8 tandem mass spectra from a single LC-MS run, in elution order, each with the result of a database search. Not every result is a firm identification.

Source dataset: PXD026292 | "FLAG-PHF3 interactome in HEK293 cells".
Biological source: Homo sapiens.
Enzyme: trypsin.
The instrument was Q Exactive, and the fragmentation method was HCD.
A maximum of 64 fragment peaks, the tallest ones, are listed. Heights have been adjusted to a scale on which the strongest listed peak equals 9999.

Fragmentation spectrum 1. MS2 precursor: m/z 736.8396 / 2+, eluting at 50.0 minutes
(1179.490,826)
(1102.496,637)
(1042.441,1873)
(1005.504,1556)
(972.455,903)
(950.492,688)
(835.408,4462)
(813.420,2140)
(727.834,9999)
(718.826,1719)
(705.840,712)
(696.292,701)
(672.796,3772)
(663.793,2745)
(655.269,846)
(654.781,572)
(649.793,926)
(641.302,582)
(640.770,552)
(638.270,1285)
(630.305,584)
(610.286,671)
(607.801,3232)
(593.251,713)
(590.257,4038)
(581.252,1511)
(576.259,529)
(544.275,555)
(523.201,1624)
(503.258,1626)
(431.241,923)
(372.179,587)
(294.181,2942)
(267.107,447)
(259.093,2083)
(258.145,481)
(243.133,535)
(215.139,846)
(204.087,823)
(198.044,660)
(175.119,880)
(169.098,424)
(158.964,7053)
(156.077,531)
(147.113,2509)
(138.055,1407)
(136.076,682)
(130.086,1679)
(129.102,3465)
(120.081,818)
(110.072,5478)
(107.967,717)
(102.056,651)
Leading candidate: EELEHPGVEHFK + a sodium ion in place of a proton (+21.982 Da) (site open) [90%]
Ion assignments:
| m/z | ion |
|---|---|
| 102.06 | a1 |
| 110.07 | imm. H |
| 120.08 | imm. F |
| 129.10 | y1-H2O |
| 130.09 | y1-NH3 |
| 147.11 | y1 |
| 215.14 | internal EL-CO |
| 243.13 | internal EL |
| 259.09 | b2 |
| 267.11 | internal EH |
| 294.18 | y2 |
| 372.18 | b3 |
| 431.24 | y3 |
| 581.25 | b10-H2O 2+ |
| 590.26 | b10 2+ |
| 607.80 | y10 2+ |
| 610.29 | a5 |
| 638.27 | b5 |
| 654.78 | b11-H2O 2+ |
| 663.79 | b11 2+ |
| 727.83 | precursor-H2O 2+ |
| 835.41 | y7 |
| 972.46 | y8 |
| 1042.44 | b9 |
| 1179.49 | b10 |

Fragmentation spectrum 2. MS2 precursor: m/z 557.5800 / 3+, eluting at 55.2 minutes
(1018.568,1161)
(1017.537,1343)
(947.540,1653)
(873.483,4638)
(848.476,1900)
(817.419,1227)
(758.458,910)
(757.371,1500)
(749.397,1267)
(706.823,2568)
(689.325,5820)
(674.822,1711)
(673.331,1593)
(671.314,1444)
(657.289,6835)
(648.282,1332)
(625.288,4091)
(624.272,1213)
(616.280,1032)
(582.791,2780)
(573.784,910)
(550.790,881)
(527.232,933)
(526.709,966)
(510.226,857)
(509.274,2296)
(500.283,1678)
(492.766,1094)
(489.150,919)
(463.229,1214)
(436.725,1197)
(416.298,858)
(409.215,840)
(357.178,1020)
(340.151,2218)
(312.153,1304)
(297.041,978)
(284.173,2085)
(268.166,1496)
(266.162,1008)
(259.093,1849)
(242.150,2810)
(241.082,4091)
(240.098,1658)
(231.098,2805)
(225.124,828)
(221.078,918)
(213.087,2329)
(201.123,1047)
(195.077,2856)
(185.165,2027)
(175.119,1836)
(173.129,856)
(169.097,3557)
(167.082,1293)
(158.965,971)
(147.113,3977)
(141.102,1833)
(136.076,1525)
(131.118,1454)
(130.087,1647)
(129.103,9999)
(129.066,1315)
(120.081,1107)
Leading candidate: EEVC[Methylthio]M[Oxidation]SLKP[Oxidation]EYHK [45%]
Ion assignments:
| m/z | ion |
|---|---|
| 129.10 | y1-H2O |
| 130.09 | y1-NH3 |
| 136.08 | imm. Y |
| 147.11 | y1 |
| 231.10 | a2 |
| 241.08 | b2-H2O |
| 259.09 | b2 |
| 266.16 | y2-H2O |
| 284.17 | y2 |
| 340.15 | b3-H2O |
| 409.22 | y6 2+ |
| 489.15 | b4-H2O |
| 509.27 | y8 2+ |
| 550.79 | y9-CH4SO 2+ |
| 573.78 | y9-H2O 2+ |
| 582.79 | y9 2+ |
| 625.29 | y10-CH4SO 2+ |
| 648.28 | y10-H2O 2+ |
| 657.29 | y10 2+ |
| 671.31 | y5-H2O |
| 674.82 | y11-CH4SO 2+ |
| 689.33 | y5 |
| 706.82 | y11 2+ |
| 817.42 | y6 |
| 1017.54 | y8 |

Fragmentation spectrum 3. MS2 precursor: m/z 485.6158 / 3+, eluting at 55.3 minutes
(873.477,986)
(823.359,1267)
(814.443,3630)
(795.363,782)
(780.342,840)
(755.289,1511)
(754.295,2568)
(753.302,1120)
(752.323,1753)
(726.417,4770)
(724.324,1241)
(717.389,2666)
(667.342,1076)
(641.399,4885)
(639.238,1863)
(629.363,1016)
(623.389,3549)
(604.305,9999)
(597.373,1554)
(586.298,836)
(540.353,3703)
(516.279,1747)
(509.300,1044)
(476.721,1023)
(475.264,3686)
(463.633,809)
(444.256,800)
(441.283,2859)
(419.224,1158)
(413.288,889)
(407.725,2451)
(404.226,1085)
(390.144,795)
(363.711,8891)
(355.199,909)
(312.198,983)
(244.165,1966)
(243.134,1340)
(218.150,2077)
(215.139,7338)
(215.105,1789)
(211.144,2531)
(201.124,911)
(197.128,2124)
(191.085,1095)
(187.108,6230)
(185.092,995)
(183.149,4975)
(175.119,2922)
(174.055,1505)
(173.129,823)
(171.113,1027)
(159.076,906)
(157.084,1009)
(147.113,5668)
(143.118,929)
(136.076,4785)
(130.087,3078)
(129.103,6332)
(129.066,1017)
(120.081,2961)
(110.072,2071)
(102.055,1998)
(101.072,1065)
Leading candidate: K[Methyl]QGIVTPIEAQTR [65%]
Ion assignments:
| m/z | ion |
|---|---|
| 101.07 | imm. Q |
| 102.06 | imm. E |
| 175.12 | y1 |
| 312.20 | b6-H2O 2+ |
| 404.23 | y3 |
| 407.73 | y7 2+ |
| 413.29 | a4 |
| 441.28 | b4 |
| 475.26 | y4 |
| 540.35 | b5 |
| 586.30 | y5-H2O |
| 604.31 | y5 |
| 623.39 | b6-H2O |
| 641.40 | b6 |
| 717.39 | y6 |
| 814.44 | y7 |

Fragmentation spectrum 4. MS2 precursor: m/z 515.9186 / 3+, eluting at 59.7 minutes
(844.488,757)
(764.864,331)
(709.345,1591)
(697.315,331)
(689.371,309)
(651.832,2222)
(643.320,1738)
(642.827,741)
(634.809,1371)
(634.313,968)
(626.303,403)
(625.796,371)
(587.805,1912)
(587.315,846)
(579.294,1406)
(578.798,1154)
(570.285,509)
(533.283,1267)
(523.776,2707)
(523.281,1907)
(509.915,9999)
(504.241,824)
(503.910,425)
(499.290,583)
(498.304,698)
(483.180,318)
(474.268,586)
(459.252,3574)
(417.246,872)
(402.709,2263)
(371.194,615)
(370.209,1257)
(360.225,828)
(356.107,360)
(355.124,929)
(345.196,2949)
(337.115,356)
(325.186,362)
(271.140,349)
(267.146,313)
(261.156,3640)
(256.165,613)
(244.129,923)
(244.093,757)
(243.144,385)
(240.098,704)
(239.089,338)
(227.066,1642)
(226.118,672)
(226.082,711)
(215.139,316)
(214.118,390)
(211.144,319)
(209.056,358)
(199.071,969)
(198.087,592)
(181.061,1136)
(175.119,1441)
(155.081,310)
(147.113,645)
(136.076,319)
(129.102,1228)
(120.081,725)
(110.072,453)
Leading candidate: QDQ[Deamidated]QQLDRPFNR [50%]; or QDQQ[Deamidated]QLDRPFNR [30%]; or QDQQQ[Deamidated]LDRPFNR [15%]
Too few site-determining ions to place the modification firmly.
Ion assignments under the best match:
| m/z | ion |
|---|---|
| 120.08 | imm. F |
| 175.12 | y1 |
| 226.08 | b2-H2O |
| 227.07 | b2-NH3 |
| 244.09 | b2 |
| 267.15 | y4 2+ |
| 345.20 | y5 2+ |
| 355.12 | b3-H2O |
| 356.11 | b3-NH3 |
| 370.21 | internal QQL |
| 402.71 | y6 2+ |
| 459.25 | y7 2+ |
| 483.18 | b4-H2O |
| 509.92 | precursor-H2O 3+ |
| 523.28 | y8 2+ |
| 533.28 | y4 |
| 578.80 | y9-NH3 2+ |
| 579.29 | y9-NH3 2+ iso1 |
| 587.32 | y9 2+ |
| 642.83 | y10-H2O 2+ |
| 643.32 | y10-NH3 2+ |
| 651.83 | y10 2+ |
| 709.35 | y11 2+ |

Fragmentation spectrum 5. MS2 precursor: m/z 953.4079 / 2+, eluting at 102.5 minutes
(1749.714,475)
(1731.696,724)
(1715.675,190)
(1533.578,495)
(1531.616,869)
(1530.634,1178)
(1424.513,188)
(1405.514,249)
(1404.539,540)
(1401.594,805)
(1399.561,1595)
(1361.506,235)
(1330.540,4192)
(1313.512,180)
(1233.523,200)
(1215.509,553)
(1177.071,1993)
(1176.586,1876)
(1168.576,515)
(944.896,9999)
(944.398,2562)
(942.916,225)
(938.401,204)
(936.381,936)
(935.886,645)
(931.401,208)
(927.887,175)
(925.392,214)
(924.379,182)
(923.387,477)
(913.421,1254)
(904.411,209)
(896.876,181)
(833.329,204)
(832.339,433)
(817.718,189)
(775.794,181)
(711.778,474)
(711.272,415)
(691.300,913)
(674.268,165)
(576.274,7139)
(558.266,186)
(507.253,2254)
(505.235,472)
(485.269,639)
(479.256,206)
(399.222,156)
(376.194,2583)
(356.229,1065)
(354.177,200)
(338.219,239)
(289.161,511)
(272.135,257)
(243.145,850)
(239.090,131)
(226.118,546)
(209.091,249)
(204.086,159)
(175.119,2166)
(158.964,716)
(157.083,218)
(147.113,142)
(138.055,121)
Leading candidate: NKIEPLGYC[Methylthio]EDAESNR plus a sodium ion in place of a proton (+21.982 Da), site not determined [90%]
Ion assignments:
| m/z | ion |
|---|---|
| 175.12 | y1 |
| 226.12 | b2-NH3 |
| 243.15 | b2 |
| 272.14 | y2-NH3 |
| 289.16 | y2 |
| 338.22 | b3-H2O |
| 356.23 | b3 |
| 376.19 | y3 |
| 479.26 | a4 |
| 505.24 | y4 |
| 507.25 | b4 |
| 558.27 | y5-H2O |
| 576.27 | y5 |
| 674.27 | y6-NH3 |
| 691.30 | y6 |
| 775.79 | y13 2+ |
| 832.34 | y14 2+ |
| 944.40 | precursor-H2O 2+ |
| 944.90 | precursor-NH3 2+ |
| 1215.51 | b10 |
| 1313.51 | b11-NH3 |
| 1330.54 | b11 |
| 1399.56 | y12 |
| 1530.63 | b13 |
| 1731.70 | b15 |

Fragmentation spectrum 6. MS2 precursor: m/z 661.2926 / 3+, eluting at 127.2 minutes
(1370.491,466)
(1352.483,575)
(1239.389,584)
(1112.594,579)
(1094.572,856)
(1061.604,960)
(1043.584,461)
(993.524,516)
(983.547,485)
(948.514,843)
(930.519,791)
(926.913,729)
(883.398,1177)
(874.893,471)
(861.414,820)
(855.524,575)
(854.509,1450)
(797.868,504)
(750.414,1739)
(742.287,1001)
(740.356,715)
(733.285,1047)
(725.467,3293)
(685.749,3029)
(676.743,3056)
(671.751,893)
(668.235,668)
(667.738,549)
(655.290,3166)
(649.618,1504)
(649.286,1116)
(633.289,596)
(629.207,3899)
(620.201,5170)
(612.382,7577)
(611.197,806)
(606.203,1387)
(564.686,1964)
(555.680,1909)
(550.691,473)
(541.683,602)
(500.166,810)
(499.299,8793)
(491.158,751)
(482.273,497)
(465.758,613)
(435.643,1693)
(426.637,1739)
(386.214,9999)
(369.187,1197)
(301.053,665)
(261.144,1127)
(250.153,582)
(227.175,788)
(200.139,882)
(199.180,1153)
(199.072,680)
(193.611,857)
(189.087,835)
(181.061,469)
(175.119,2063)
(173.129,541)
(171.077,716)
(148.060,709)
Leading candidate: ESGNDTIDEEELILPNR with a calcium ion in place of two protons (+37.947 Da); the site is not settled [90%]
Ion assignments:
| m/z | ion |
|---|---|
| 175.12 | y1 |
| 189.09 | a2 |
| 193.61 | y3 2+ |
| 199.07 | b2-H2O |
| 199.18 | internal LI-CO |
| 227.18 | internal LI |
| 250.15 | y4 2+ |
| 369.19 | y3-NH3 |
| 386.21 | y3 |
| 482.27 | y4-NH3 |
| 499.30 | y4 |
| 612.38 | y5 |
| 633.29 | y10 2+ |
| 655.29 | precursor-H2O 3+ |
| 725.47 | y6 |
| 740.36 | y12 2+ |
| 797.87 | y13 2+ |
| 854.51 | y7 |
| 874.89 | y15-NH3 2+ |
| 883.40 | y15 2+ |
| 926.91 | y16 2+ |
| 983.55 | y8 |
| 1112.59 | y9 |
| 1239.39 | b11-H2O |
| 1352.48 | b12-H2O |
| 1370.49 | b12 |

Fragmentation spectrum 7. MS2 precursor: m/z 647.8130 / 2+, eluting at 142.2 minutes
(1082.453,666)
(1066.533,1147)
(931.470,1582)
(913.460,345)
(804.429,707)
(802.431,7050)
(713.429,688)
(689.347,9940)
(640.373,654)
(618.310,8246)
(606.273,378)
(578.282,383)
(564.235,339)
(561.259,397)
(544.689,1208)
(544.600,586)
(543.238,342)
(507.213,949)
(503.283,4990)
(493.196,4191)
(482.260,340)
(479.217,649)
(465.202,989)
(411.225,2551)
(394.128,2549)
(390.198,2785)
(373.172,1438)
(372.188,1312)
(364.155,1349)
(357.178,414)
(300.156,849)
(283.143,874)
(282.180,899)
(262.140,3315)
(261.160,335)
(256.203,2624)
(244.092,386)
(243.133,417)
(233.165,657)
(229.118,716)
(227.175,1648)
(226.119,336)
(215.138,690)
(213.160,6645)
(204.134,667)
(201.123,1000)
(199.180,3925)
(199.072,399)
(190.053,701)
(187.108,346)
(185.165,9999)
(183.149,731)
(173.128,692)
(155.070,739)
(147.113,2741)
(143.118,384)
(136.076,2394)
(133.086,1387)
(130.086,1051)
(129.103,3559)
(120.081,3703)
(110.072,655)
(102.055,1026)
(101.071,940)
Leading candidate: VLC[Trioxidation]ELADLQDK [90%]
Modified residues: trioxidation on C3; Share of listed intensity explained: 70%; Cleavages seen: 9 of 10; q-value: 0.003
Ion assignments:
| m/z | ion |
|---|---|
| 101.07 | imm. Q |
| 102.06 | imm. E |
| 129.10 | y1-H2O |
| 130.09 | y1-NH3 |
| 147.11 | y1 |
| 185.17 | a2 |
| 201.12 | internal DL-CO |
| 213.16 | b2 |
| 215.14 | internal EL-CO |
| 229.12 | internal DL |
| 243.13 | internal EL |
| 244.09 | internal QD |
| 262.14 | y2 |
| 300.16 | internal LAD |
| 357.18 | internal DLQ |
| 364.16 | b3 |
| 372.19 | y3-H2O |
| 373.17 | y3-NH3 |
| 390.20 | y3 |
| 394.13 | internal LC[Trioxidation]E |
| 465.20 | a4 |
| 493.20 | b4 |
| 503.28 | y4 |
| 507.21 | internal LC[Trioxidation]EL |
| 618.31 | y5 |
| 689.35 | y6 |
| 802.43 | y7 |
| 913.46 | y8-H2O |
| 931.47 | y8 |

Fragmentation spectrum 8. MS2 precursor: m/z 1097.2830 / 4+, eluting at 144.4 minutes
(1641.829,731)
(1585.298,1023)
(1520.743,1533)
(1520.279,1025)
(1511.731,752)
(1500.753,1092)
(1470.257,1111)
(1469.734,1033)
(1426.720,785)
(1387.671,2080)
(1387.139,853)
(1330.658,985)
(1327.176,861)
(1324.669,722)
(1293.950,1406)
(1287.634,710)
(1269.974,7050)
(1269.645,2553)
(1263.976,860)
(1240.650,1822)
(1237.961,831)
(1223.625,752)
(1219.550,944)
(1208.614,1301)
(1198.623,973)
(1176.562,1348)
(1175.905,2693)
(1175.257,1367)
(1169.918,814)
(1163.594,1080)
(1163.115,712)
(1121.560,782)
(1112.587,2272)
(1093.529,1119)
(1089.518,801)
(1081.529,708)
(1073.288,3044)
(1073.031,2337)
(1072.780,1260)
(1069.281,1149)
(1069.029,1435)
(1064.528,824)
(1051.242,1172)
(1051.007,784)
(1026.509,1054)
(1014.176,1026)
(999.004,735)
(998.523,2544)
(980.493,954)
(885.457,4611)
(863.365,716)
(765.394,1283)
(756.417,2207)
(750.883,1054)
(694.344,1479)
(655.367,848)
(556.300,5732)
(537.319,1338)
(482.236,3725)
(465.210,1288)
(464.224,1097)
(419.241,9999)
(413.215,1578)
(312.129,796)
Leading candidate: VAQNS[Phospho]PSVENIQTSQAEQAKPLQEDILM[Oxidation]QNIETVHPFR [80%]; or VAQNSPS[Phospho]VENIQTSQAEQAKPLQEDILM[Oxidation]QNIETVHPFR [5%]
Too few site-determining ions to place the modification firmly.
Ion assignments under the best match:
| m/z | ion |
|---|---|
| 413.22 | b4 |
| 419.24 | y3 |
| 482.24 | b5-H3PO4 |
| 556.30 | y4 |
| 655.37 | y5 |
| 694.34 | y11 2+ |
| 750.88 | y12 2+ |
| 756.42 | y6 |
| 765.39 | b8-H3PO4 |
| 863.37 | b8 |
| 885.46 | y7 |
| 1072.78 | precursor-H3PO4 4+ |
| 1073.03 | precursor-H3PO4 4+ iso1 |
| 1073.29 | precursor-H3PO4 4+ iso2 |
| 1112.59 | y9 |
| 1121.56 | b11-H3PO4 |
| 1175.26 | y30 3+ |
| 1219.55 | b11 |
| 1223.63 | y10-NH3 |
| 1240.65 | y10 |
| 1269.65 | y33 3+ |
| 1269.97 | y33 3+ iso1 |
| 1387.14 | b25 2+ |
| 1387.67 | y11 |
| 1469.73 | y25 2+ |
| 1500.75 | y12 |
| 1511.73 | y26-NH3 2+ |
| 1520.28 | y26 2+ |